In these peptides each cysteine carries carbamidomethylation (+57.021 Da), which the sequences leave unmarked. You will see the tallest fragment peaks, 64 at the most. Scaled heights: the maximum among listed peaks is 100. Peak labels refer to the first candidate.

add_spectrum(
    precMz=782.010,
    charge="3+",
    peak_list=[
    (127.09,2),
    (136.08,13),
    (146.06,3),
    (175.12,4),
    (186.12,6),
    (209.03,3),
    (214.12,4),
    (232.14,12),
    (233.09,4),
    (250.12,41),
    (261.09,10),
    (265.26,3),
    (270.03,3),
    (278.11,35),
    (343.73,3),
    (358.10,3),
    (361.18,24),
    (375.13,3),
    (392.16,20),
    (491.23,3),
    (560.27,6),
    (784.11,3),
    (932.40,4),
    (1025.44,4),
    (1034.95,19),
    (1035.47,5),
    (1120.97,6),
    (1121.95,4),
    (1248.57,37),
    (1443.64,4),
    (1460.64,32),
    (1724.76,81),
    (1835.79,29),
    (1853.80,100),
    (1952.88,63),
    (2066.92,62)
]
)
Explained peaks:
175.12  y1
232.14  y2
361.18  y3
560.27  y9²⁺
1248.57  y10
1460.64  y12
1724.76  y14
1853.80  y15
1952.88  y16
2066.92  y17
278.11  b2
392.16  b3
491.23  b4
1835.79  y15-H2O
261.09  b2-NH3
375.13  b3-NH3
250.12  a2
186.12  internal-NV-CO
214.12  internal-NV
136.08  imm(Y)
Leading candidate: NYNVEYTPDEQVMREDEGR
Probability: 99%
Modified residues: none | Monoisotopic mass: 2343.0074 Da | Explained intensity: 89% | Bond coverage: 10 of 18 | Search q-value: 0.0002 | Protein's organism: Trichoplusia ni

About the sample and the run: Species listed for the study: Spodoptera frugiperda and Trichoplusia ni. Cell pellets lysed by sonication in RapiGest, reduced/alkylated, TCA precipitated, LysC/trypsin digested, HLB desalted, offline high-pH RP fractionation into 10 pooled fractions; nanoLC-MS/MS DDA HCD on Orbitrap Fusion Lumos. Recorded for this sample: strain: High Five; material: cells; extract: tryptic peptides, high pH reversed-phase prefractionated; method: MaxQuant Andromeda peak list, HCD FTMS. Proteolysis: trypsin. These are deconvoluted peaks, so an ion of higher charge, the precursor included, can appear at its 1+ m/z.